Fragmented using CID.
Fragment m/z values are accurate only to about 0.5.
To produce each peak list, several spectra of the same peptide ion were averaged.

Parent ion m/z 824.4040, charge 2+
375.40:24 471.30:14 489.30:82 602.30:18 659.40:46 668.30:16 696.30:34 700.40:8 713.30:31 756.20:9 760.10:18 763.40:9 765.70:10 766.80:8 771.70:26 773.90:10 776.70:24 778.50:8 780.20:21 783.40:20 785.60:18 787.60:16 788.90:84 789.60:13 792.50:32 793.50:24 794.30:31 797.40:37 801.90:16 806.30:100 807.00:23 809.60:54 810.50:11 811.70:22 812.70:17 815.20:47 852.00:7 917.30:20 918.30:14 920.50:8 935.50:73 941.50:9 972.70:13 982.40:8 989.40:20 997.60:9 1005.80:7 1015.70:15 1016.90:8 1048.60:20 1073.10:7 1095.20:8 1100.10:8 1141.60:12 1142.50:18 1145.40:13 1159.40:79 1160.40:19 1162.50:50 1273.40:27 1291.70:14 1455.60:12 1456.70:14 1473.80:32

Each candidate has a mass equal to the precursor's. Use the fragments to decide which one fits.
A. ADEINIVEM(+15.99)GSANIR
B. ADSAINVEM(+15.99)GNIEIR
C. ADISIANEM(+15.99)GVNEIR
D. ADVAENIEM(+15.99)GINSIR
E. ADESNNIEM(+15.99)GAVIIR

Final answer: D, ADVAENIEM(+15.99)GINSIR. Compare the matched b and y ions: 2 for A, 3 for B, 2 for C, 15 for D and 2 for E.

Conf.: secure
Peak identities:
ion	m/z
y3	375.40
y4-H2O	471.30
y4	489.30
y5	602.30
y6	659.40
b7-NH3	696.30
b7	713.30
y14++	788.90
y7	806.30
parent-H2O++	815.20
y8	935.50
b9	989.40
y9	1048.60
b11-H2O	1141.60
b11-NH3	1142.50
b11	1159.40
b11 isotope	1160.40
y10	1162.50
b12	1273.40
y11	1291.70
b14-H2O	1455.60
b14-NH3	1456.70
b14	1473.80